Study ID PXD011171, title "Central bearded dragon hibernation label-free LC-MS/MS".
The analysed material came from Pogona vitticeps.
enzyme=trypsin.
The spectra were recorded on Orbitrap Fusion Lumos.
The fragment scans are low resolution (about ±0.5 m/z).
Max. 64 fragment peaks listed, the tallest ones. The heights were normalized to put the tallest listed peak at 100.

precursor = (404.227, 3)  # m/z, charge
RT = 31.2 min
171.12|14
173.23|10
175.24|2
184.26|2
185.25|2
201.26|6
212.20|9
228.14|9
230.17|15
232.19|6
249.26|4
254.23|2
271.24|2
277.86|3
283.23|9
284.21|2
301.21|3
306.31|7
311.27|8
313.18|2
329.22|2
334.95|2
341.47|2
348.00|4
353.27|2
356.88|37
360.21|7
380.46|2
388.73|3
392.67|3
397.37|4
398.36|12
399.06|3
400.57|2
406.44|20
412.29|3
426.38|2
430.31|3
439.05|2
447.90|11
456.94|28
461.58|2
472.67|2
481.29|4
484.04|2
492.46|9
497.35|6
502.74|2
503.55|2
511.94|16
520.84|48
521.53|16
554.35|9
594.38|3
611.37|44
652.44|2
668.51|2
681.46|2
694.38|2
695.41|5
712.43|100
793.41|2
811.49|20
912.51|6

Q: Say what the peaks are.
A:
ion	m/z
y1	175.24
y2	232.19
y3	360.21
y4	497.35
y4 2+	249.26
y5	554.35
y6	611.37
y6 2+	306.31
y7	712.43
y7 2+	356.88
y8	811.49
y8 2+	406.44
y9	912.51
y9 2+	456.94
y10 2+	492.46
y11 2+	520.84
b2	171.12
b3	228.14
b8 2+	329.22
b10 2+	426.38
y6-NH3	594.38
y7-H2O	694.38
y7-NH3	695.41
y9-H2O 2+	447.90
y11-H2O 2+	511.94
precursor-H2O 3+	398.36

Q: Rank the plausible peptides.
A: GLGATVTGGHKGR
Posterior probability: 99%
Lower-ranked matches: none found